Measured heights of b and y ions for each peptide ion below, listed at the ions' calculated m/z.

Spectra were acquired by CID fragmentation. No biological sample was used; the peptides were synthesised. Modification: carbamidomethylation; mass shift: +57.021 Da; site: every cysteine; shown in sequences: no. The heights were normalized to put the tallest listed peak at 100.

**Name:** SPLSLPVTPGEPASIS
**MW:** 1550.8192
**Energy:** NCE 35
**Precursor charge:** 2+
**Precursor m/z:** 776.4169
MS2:
    (219.134, 1) y2
    (298.176, 4) b3
    (306.166, 2) y3
    (377.203, 1) y4
    (385.208, 5) b4
    (474.256, 55) y5
    (498.292, 41) b5
    (595.345, 3) b6
    (603.298, 1) y6
    (660.320, 3) y7
    (694.413, 77) b7
    (757.373, 100) y8
    (795.461, 67) b8
    (858.420, 86) y9
    (892.514, 1) b9
    (949.535, 2) b10
    (957.489, 1) y10
    (1054.542, 98) y11
    (1078.578, 81) b11
    (1167.626, 6) y12
    (1175.631, 1) b12
    (1246.668, 7) b13
    (1254.658, 3) y13
    (1333.700, 11) b14

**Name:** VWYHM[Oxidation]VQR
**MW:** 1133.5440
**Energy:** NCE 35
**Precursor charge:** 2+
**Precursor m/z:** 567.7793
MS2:
    (175.119, 5) y1
    (275.144, 1) y4^2+
    (286.155, 45) b2
    (303.178, 8) y2
    (343.674, 13) y5^2+
    (367.160, 1) b5^2+
    (402.246, 12) y3
    (416.694, 3) b6^2+
    (425.205, 83) y6^2+
    (449.218, 8) b3
    (480.723, 1) b7^2+
    (518.245, 49) y7^2+
    (549.281, 38) y4
    (586.277, 9) b4
    (686.340, 69) y5
    (733.313, 9) b5
    (832.381, 9) b6
    (849.404, 100) y6
    (960.440, 13) b7
    (1035.483, 1) y7

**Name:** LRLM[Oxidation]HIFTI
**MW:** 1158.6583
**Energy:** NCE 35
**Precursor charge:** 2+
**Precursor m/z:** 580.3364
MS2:
    (233.150, 15) y2
    (265.660, 1) b4^2+
    (270.192, 2) b2
    (334.189, 8) b5^2+
    (380.218, 12) y3
    (383.277, 1) b3
    (389.202, 1) y6^2+
    (390.731, 53) b6^2+
    (445.744, 1) y7^2+
    (464.265, 100) b7^2+
    (514.789, 89) b8^2+
    (523.794, 12) y8^2+
    (530.312, 11) b4
    (630.361, 5) y5
    (667.371, 31) b5
    (777.396, 1) y6
    (780.455, 63) b6
    (890.480, 2) y7
    (927.523, 29) b7
    (1028.571, 1) b8
    (1046.582, 1) y8

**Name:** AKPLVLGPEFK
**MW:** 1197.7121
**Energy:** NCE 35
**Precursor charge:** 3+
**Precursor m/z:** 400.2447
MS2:
    (147.113, 25) y1
    (149.100, 1) b3^2+
    (200.139, 10) b2
    (205.642, 1) b4^2+
    (212.116, 3) y3^2+
    (255.176, 20) b5^2+
    (260.642, 34) y4^2+
    (289.153, 65) y5^2+
    (294.181, 7) y2
    (311.718, 79) b6^2+
    (340.229, 100) b7^2+
    (345.695, 85) y6^2+
    (395.229, 1) y7^2+
    (410.276, 6) b4
    (423.224, 5) y3
    (451.771, 2) y8^2+
    (453.276, 4) b9^2+
    (500.297, 50) y9^2+
    (509.345, 70) b5
    (520.277, 82) y4
    (526.811, 17) b10^2+
    (577.298, 92) y5
    (622.429, 22) b6
    (679.450, 11) b7
    (690.382, 24) y6
    (776.503, 1) b8
    (789.451, 1) y7
    (902.535, 1) y8

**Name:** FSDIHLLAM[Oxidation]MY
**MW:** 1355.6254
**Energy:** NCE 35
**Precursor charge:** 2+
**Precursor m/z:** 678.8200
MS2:
    (235.108, 2) b2
    (313.122, 43) y2
    (350.135, 13) b3
    (357.184, 1) b6^2+
    (449.245, 5) b8^2+
    (460.157, 33) y3
    (463.219, 5) b4
    (504.256, 1) y8^2+
    (522.763, 100) b9^2+
    (531.194, 50) y4
    (561.770, 2) y9^2+
    (588.283, 68) b10^2+
    (600.278, 10) b5
    (605.286, 3) y10^2+
    (644.278, 14) y5
    (713.362, 20) b6
    (757.362, 6) y6
    (826.446, 70) b7
    (894.421, 9) y7
    (897.483, 58) b8
    (1007.505, 4) y8
    (1044.518, 88) b9
    (1122.532, 6) y9
    (1175.559, 16) b10
    (1209.564, 1) y10

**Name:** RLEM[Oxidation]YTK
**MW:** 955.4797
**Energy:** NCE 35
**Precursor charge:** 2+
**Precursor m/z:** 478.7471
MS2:
    (147.113, 26) y1
    (248.160, 14) y2
    (270.192, 6) b2
    (273.639, 9) b4^2+
    (279.633, 7) y4^2+
    (344.155, 1) y5^2+
    (399.235, 34) b3
    (405.694, 31) b6^2+
    (411.224, 10) y3
    (546.270, 24) b4
    (558.259, 26) y4
    (687.302, 1) y5
    (709.334, 43) b5
    (800.386, 7) y6
    (810.381, 100) b6

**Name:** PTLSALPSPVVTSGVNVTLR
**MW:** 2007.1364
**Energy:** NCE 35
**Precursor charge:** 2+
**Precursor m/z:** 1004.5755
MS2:
    (288.203, 1) y2
    (312.192, 1) b3
    (389.251, 1) y3
    (399.224, 1) b4
    (470.261, 4) b5
    (488.319, 1) y4
    (523.304, 1) y10^2+
    (583.345, 17) b6
    (602.362, 2) y5
    (621.364, 1) y12^2+
    (664.880, 1) y13^2+
    (680.398, 1) b7
    (701.430, 1) y6
    (713.407, 2) y14^2+
    (758.452, 2) y7
    (767.430, 2) b8
    (769.949, 4) y15^2+
    (805.467, 1) y16^2+
    (845.484, 3) y8
    (848.983, 1) y17^2+
    (864.483, 1) b9
    (905.525, 1) y18^2+
    (946.532, 7) y9
    (956.049, 1) y19^2+
    (963.551, 2) b10
    (1045.600, 4) y10
    (1062.619, 2) b11
    (1144.668, 1) y11
    (1163.667, 1) b12
    (1241.721, 10) y12
    (1250.699, 1) b13
    (1307.721, 1) b14
    (1328.753, 4) y13
    (1406.789, 1) b15
    (1425.806, 100) y14
    (1520.832, 1) b16
    (1538.890, 7) y15
    (1609.927, 2) y16
    (1619.900, 1) b17
    (1696.959, 1) y17
    (1720.948, 1) b18
    (1810.043, 1) y18
    (1834.032, 1) b19

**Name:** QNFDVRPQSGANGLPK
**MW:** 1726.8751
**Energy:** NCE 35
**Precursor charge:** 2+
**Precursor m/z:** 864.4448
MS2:
    (372.206, 5) y8^2+
    (390.177, 6) b3
    (414.271, 6) y4
    (436.235, 10) y9^2+
    (493.246, 1) b8^2+
    (505.204, 9) b4
    (528.314, 11) y5
    (536.762, 6) b9^2+
    (565.273, 4) b10^2+
    (599.351, 12) y6
    (600.791, 5) b11^2+
    (604.273, 27) b5
    (612.346, 83) y12^2+
    (656.373, 18) y7
    (669.860, 20) y13^2+
    (686.324, 23) b13^2+
    (742.866, 15) b14^2+
    (743.394, 43) y14^2+
    (743.405, 43) y8
    (760.374, 15) b6
    (791.392, 15) b15^2+
    (800.416, 100) y15^2+
    (871.463, 6) y9
    (968.516, 31) y10
    (985.485, 3) b8
    (1072.517, 5) b9
    (1124.617, 9) y11
    (1129.538, 5) b10
    (1200.576, 13) b11
    (1223.686, 55) y12
    (1314.619, 17) b12
    (1338.712, 6) y13
    (1371.640, 5) b13
    (1484.724, 63) b14
    (1485.781, 45) y14
    (1581.777, 8) b15

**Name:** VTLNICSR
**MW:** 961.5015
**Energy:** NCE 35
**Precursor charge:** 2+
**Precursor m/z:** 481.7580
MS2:
    (175.119, 3) y1
    (201.123, 24) b2
    (262.151, 10) y2
    (268.136, 1) y4^2+
    (314.207, 2) b3
    (325.158, 1) y5^2+
    (381.700, 42) y6^2+
    (422.182, 67) y3
    (428.250, 13) b4
    (432.224, 18) y7^2+
    (535.266, 31) y4
    (541.334, 16) b5
    (649.309, 65) y5
    (701.365, 4) b6
    (762.393, 100) y6
    (788.397, 2) b7
    (863.440, 12) y7

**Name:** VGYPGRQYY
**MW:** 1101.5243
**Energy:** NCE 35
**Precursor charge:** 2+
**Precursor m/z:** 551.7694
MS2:
    (157.097, 1) b2
    (182.081, 3) y1
    (320.160, 21) b3
    (345.145, 6) y2
    (379.701, 1) b7^2+
    (392.193, 65) y6^2+
    (417.213, 1) b4
    (461.233, 28) b8^2+
    (473.203, 1) y3
    (473.725, 50) y7^2+
    (474.235, 50) b5
    (502.235, 5) y8^2+
    (629.304, 1) y4
    (630.336, 2) b6
    (686.326, 5) y5
    (758.394, 7) b7
    (783.378, 100) y6
    (921.458, 10) b8
    (946.442, 2) y7
    (1003.463, 3) y8

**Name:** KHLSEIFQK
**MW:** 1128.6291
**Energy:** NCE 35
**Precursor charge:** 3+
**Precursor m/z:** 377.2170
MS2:
    (133.584, 1) b2^2+
    (138.089, 1) y2^2+
    (147.113, 6) y1
    (233.642, 10) b4^2+
    (275.171, 9) y2
    (332.687, 19) y5^2+
    (376.203, 1) y6^2+
    (379.245, 2) b3
    (422.240, 100) y3
    (428.240, 4) b7^2+
    (432.745, 4) y7^2+
    (466.277, 4) b4
    (492.269, 7) b8^2+
    (535.324, 36) y4
    (595.320, 13) b5
    (664.366, 9) y5
    (708.404, 3) b6
    (751.398, 2) y6
    (855.472, 1) b7
    (864.483, 1) y7